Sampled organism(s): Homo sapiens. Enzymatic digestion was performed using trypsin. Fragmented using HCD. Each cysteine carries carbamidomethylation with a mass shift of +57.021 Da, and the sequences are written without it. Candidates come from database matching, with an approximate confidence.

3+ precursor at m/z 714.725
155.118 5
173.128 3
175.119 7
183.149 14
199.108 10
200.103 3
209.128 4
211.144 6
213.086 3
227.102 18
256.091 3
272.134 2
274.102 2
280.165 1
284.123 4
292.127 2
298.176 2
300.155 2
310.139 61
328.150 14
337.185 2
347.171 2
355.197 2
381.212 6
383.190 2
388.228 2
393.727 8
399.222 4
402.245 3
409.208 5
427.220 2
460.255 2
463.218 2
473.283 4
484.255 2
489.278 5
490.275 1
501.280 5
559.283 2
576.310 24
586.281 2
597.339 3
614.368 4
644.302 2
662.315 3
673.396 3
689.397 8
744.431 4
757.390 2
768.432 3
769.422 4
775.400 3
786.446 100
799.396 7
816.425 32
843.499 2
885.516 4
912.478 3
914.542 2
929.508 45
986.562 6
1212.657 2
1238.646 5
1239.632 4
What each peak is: 175.119 y1 +R, 388.228 y3 +VN, 489.278 y4 +T, 576.310 y5 +S, 689.397 y6 +L, 786.446 y7 +P, 393.727 y7^2, 885.516 y8 +V, 986.562 y9 +T, 1212.657 y11 +PE, 355.197 b3 +(+42.01)-IAQ, 272.134 y2-NH3, 559.283 y5-NH3, 768.432 y7-H2O, 769.422 y7-NH3, 209.128 b2-H2O, 337.185 b3-H2O, 484.255 b4-H2O, 597.339 b5-H2O, 799.396 b7-H2O, 912.478 b8-H2O, 1239.632 b11-H2O, 183.149 internal-IP-CO, 199.108 internal-PE-CO, 200.103 internal-AQ, 211.144 internal-IP, 227.102 internal-PE, 280.165 internal-TVP-H2O, 298.176 internal-TVP, 310.139 internal-PET-H2O, 328.150 internal-PET, 347.171 internal-AQF, 399.222 internal-PLST, 427.220 internal-PETV, 460.255 internal-AQFL, 463.218 internal-FLSD
Proposed sequence: (+42.01)-IAQFLSDIPETVPLSTVNR
Confidence in the match: 0.90
Mods: acetylation on the N-terminus
Chemical formula: C96H156N24O31
Theoretical neutral mass: 2141.1368 Da
Share of listed intensity explained: 69%
Protein's organism: Homo sapiens
Precursor neutral mass: 2141.153 Da